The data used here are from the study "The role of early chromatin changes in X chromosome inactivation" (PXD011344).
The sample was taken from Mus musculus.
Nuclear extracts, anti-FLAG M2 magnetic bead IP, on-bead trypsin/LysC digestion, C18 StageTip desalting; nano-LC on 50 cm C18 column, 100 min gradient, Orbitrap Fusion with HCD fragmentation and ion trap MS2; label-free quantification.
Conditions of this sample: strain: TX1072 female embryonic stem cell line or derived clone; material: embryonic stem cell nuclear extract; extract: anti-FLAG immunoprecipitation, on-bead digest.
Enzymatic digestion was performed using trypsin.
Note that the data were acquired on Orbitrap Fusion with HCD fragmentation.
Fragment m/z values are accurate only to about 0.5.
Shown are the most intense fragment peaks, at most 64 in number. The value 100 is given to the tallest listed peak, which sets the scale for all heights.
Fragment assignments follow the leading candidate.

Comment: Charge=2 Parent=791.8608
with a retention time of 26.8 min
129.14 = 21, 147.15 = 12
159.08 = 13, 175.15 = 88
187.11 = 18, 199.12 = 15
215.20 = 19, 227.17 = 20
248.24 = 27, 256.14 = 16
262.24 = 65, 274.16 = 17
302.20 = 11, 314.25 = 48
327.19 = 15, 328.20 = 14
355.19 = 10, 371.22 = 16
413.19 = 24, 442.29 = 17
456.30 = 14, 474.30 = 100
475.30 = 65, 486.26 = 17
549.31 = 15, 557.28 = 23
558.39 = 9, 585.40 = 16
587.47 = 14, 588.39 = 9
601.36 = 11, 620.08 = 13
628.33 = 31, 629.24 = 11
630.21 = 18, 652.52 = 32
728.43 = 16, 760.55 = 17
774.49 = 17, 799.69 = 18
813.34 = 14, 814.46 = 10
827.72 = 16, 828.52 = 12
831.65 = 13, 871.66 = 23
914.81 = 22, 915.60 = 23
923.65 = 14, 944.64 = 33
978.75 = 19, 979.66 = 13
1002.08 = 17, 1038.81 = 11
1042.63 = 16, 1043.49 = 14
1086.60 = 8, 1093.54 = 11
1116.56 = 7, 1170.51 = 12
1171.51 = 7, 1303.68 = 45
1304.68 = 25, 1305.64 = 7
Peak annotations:
| m/z | ion |
|---|---|
| 175.15 | y1 |
| 262.24 | y2 |
| 413.19 | y3 |
| 557.28 | y5 |
| 628.33 | y6 |
| 813.34 | y8 |
| 1042.63 | y10 |
| 1170.51 | y12 |
| 215.20 | b2 |
| 314.25 | b3 |
| 1303.68 | b14-H2O |
| 187.11 | a2 |
| 442.29 | a5 |
| 558.39 | y5 M+1 |
| 629.24 | y6 M+1 |
| 1171.51 | y12 M+1 |
| 1304.68 | b14-H2O M+1 |
Candidate: VDVVGATQGQAGSC(+47.98)SR (85%)
PTMs: trioxidation on C14; Matched intensity: 35%; Bonds covered: 10 of 15; Protein match: Eukaryotic translation initiation factor 4B (Eif4b, Q8BGD9); Location: 530-545; Species: Mus musculus